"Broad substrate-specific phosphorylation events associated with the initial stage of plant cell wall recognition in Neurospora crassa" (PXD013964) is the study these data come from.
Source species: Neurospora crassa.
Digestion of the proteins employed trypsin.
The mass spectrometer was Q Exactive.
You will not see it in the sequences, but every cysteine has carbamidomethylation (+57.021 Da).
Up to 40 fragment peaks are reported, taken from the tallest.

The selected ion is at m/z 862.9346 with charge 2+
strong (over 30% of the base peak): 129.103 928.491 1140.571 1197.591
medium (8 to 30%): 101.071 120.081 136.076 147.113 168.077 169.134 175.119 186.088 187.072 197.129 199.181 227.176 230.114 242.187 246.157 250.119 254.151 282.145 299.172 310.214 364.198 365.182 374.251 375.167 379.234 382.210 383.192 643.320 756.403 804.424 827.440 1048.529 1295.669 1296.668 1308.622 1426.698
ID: QGLTQGPDTAISYFAR
Confidence: 99%
Precursor error: +1.0 ppm | Share of listed intensity explained: 53% | Bond coverage: 10 of 15 | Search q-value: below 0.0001 | Species: Neurospora crassa | Residues the ladder does not order: Q1-G2, T4-Q5, P7-D8, S12-F14
Peak assignments:
175.119 → y1
246.157 → y2
643.320 → y5
756.403 → y6
827.440 → y7
928.491 → y8
1140.571 → y10
1197.591 → y11
1426.698 → y13
186.088 → b2
299.172 → b3
1308.622 → y12-NH3
168.077 → b2-H2O
282.145 → b3-NH3
382.210 → b4-H2O
383.192 → b4-NH3
101.071 → a1
230.114 → internal TQ
120.081 → Imm-F
136.076 → Imm-Y